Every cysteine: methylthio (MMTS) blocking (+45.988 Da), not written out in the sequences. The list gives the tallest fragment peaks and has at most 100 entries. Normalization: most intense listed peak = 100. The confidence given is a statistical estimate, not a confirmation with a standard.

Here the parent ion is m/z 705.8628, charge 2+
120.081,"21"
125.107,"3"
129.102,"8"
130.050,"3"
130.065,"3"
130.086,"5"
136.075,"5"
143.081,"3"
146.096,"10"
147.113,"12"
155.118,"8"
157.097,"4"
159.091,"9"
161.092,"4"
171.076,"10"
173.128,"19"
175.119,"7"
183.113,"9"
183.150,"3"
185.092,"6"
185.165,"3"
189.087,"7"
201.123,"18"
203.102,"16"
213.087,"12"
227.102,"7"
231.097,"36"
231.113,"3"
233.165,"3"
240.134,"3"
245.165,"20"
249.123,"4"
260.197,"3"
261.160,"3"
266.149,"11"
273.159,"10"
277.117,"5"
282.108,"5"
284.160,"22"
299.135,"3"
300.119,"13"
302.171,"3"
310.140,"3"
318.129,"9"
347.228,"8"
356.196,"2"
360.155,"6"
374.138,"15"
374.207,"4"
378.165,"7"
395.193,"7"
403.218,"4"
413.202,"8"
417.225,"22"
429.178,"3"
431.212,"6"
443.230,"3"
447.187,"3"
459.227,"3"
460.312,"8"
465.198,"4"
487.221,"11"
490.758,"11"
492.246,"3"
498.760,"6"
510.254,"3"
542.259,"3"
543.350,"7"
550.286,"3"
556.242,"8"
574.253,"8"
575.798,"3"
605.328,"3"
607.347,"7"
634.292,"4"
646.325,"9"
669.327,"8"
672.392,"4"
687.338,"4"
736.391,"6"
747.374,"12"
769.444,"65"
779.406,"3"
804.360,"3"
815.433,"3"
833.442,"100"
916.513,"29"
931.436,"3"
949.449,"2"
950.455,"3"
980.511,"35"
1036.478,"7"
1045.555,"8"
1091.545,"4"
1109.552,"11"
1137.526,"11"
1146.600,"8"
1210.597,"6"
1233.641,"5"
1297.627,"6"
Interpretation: LSTEFPEM(ox)LSIK
Probability correct: 99%
Also possible: nothing close
Modified residues: oxidation on M8 | Calculated mass: 1409.7112 Da | Precursor mass error: -0.1 ppm | Explained intensity: 61% | Backbone bonds with an ion: 11 of 11 | Residues the ladder does not order: none
Marked peaks: 147.113 y1, 260.197 y2, 347.228 y3, 460.312 y4, 607.347 y5, 736.391 y6, 833.442 y7, 417.225 y7^2, 980.511 y8, 490.758 y8^2, 1109.552 y9, 1210.597 y10, 1297.627 y11, 201.123 b2, 302.171 b3, 431.212 b4, 129.102 y1-18, 130.086 y1-17, 543.350 y5-64, 672.392 y6-64, 769.444 y7-64, 815.433 y7-18, 916.513 y8-64, 1045.555 y9-64, 1091.545 y9-18, 1146.600 y10-64, 1233.641 y11-64, 183.113 b2-18, 284.160 b3-18, 413.202 b4-18, 173.128 a2, 403.218 a4, 300.119 int(STE-18), 318.129 int(STE), 360.155 int(TEF-18), 374.138 int(PEM(ox)), 378.165 int(TEF), 465.198 int(STEF), 487.221 int(PEM(ox)L), 574.253 int(PEM(ox)LS), 687.338 int(PEM(ox)LSI), 120.081 immonium F

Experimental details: The sample derives from Marchantia polymorpha. Proteins were digested with trypsin. The fragmentation method was HCD, and the measurements were made on Orbitrap Exploris 480.